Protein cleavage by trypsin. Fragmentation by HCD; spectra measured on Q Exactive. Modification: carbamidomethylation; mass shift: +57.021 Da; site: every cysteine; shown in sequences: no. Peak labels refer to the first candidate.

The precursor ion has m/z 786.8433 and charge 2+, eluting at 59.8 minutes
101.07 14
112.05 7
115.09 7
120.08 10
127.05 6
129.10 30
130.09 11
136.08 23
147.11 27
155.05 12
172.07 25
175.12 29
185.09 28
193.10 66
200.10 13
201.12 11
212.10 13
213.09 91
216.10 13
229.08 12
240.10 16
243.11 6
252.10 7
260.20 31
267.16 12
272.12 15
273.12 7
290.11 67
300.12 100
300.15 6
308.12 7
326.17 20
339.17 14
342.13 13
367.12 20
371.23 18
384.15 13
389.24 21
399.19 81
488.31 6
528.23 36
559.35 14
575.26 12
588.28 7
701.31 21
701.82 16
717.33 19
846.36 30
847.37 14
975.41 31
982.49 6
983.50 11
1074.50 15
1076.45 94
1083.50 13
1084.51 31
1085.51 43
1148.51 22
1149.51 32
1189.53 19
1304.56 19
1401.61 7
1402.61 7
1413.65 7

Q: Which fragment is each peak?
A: 175.12 y(1) +R, 588.28 y(4) +YYS, 717.33 y(5) +E, 846.36 y(6) +E, 975.41 y(7) +E, 1076.45 y(8) +T, 1189.53 y(9) +I, 1304.56 y(10) +D, 1401.61 y(11) +P, 701.31 y(11)^2, 172.07 b(2) +GN, 384.15 b(4) +PD, 155.05 b(2)-17, 252.10 b(3)-17, 367.12 b(4)-17, 326.17 internal PDI, 136.08 imm Y, 1402.61 y(11)+i

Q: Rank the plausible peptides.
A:
1. GNPDITEEEYYSR (99%)

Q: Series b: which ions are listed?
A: b2 and b4.

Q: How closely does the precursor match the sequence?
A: The error is -1.2 ppm relative to the theoretical m/z of 786.8443.